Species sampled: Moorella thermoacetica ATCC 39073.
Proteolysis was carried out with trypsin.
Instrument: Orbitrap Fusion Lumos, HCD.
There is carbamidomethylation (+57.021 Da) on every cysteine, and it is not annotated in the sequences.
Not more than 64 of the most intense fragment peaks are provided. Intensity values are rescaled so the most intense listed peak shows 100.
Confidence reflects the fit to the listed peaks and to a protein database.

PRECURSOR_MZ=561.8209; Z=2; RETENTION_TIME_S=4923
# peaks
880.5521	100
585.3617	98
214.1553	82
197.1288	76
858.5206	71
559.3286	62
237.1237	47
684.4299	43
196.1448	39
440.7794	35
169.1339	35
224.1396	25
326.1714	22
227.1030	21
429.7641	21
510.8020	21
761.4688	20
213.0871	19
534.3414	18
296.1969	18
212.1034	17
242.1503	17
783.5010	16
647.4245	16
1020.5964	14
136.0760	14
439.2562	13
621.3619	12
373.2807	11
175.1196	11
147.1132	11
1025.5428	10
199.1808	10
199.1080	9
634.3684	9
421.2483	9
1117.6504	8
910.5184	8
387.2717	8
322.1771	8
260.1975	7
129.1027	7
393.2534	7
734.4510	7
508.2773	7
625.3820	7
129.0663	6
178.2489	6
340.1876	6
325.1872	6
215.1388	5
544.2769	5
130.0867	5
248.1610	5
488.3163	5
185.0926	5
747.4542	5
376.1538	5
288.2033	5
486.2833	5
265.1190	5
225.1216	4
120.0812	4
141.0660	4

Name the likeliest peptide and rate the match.
TYPNIFVIR [confident, 99%]

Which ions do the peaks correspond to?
{"y7": 858.5206, "a2": 237.1237, "y7^2": 429.7641, "y6": 761.4688, "y4": 534.3414, "y5": 647.4245, "Y immonium": 136.0760, "y1": 175.1196, "y7-17^2": 421.2483, "y3": 387.2717, "internal PNI": 325.1872, "y2": 288.2033, "b2": 265.1190, "F immonium": 120.0812}
Likely interfering peptide: QLPVVPDILK [z=2] - y1 147.1132, b2 242.1503, y2 260.1975, y3 373.2807, y5 585.3617, y6 684.4299, y7 783.5010, y8 880.5521